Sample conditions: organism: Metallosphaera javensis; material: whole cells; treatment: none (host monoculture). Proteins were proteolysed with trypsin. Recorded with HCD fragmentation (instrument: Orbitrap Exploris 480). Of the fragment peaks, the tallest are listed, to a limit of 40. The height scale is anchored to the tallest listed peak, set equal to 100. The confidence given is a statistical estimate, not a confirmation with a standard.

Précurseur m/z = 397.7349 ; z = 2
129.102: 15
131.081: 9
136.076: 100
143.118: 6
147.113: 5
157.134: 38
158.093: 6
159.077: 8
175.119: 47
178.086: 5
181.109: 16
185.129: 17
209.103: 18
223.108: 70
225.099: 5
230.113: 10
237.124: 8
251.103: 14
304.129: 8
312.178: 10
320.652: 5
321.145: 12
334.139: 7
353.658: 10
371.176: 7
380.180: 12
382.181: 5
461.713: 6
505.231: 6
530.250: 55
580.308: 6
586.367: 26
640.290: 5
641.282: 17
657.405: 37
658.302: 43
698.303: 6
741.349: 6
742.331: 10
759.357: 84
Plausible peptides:
- HAALNLR, probability 0.90
Modifications: none
Monoisotopic mass: 793.4559 Da
Matched intensity: 19%
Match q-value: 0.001
Measured neutral mass: 793.455 Da
Peak labels:
175.119,y1
586.367,y5
657.405,y6
209.103,b2
158.093,y1-NH3
181.109,a2